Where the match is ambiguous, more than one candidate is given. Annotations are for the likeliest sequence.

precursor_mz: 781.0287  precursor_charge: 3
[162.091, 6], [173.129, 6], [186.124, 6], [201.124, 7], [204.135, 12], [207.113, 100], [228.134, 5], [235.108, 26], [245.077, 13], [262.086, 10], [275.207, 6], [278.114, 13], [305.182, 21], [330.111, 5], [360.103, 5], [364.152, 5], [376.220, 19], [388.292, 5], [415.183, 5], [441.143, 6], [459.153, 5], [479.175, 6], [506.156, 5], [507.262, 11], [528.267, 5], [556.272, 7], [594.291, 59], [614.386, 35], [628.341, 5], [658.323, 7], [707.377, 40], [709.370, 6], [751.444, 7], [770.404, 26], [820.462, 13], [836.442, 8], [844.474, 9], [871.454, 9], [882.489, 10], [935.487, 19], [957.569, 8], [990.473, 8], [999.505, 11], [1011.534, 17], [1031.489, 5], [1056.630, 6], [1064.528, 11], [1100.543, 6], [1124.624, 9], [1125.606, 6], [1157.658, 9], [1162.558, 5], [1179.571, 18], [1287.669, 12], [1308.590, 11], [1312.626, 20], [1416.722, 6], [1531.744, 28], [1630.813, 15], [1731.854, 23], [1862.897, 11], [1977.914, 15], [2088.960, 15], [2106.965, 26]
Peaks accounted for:
207.113	a2
614.386	y5
1531.744	y12
235.108	b2
2106.965	y17
1731.854	y14
376.220	y6++
1011.534	y8
2088.960	y17-H2O
1977.914	y16
1630.813	y13
245.077	int. ED
1287.669	y10
1862.897	y15
882.489	y7
1124.624	y9
751.444	y6
201.124	int. TV
173.129	int. TV-CO
479.175	b4
1416.722	y11
275.207	y2
364.152	b3
388.292	y3
Possible sequences:
  SFEDMTVDEYLEMHPELKK [near certain]
Mods: none; Error: -0.5 ppm; Intensity explained: 48%; Source protein: ATP synthase subunit d, mitochondrial (NEMVEDRAFT_v1g191692, A7SNG9); Location: 127-145; Precursor neutral mass: 2340.064 Da

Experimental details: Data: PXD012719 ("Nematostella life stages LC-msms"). The sample was prepared from Nematostella vectensis. Proteolytic enzyme: trypsin. Note that the instrument was Q Exactive. Multiply charged fragments may be listed at their singly charged m/z, since the data were charge-deconvoluted.